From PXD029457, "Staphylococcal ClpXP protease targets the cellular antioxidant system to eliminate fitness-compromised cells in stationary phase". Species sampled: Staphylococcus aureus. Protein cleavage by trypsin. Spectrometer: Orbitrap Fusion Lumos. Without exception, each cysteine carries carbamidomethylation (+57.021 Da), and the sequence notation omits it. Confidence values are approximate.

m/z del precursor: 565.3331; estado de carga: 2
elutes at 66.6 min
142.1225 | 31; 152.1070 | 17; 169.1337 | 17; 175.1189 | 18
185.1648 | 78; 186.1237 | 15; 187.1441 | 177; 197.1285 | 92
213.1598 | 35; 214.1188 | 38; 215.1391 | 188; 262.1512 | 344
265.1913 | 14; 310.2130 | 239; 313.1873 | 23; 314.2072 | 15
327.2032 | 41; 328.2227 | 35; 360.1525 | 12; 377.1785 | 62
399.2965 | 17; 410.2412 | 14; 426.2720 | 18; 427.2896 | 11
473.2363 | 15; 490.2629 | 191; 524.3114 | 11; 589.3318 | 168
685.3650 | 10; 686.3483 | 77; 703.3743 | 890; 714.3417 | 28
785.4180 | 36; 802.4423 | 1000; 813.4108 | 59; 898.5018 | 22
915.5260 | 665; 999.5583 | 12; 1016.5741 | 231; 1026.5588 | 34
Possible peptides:
#1 LTIVNVIDSR (0.99)
Modified residues: none; Calculated monoisotopic mass: 1128.6503 Da; Bond coverage: 9 of 9; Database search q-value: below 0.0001; Observed mass: 1128.652 Da; Stretches of unproven order: none
Labelled peaks:
- y_1, 175.12
- y_2, 262.15
- y_3, 377.18
- y_4, 490.26
- y_5, 589.33
- y_6, 703.37
- y_7, 802.44
- y_8, 915.53
- y_9, 1016.57
- b_2, 215.14
- b_3, 328.22
- b_4, 427.29
- y_3-NH3, 360.15
- y_4-NH3, 473.24
- y_6-H2O, 685.37
- y_6-NH3, 686.35
- y_7-NH3, 785.42
- y_8-NH3, 898.50
- b_2-H2O, 197.13
- b_3-H2O, 310.21
- b_5-NH3, 524.31
- a_2, 187.14
- a_4, 399.30
- int. IV-CO, 185.16
- int. VN-CO, 186.12
- int. IV, 213.16
- int. VN, 214.12
- int. VNV, 313.19
- int. TIV, 314.21
- int. IVN, 327.20
- int. IVNV, 426.27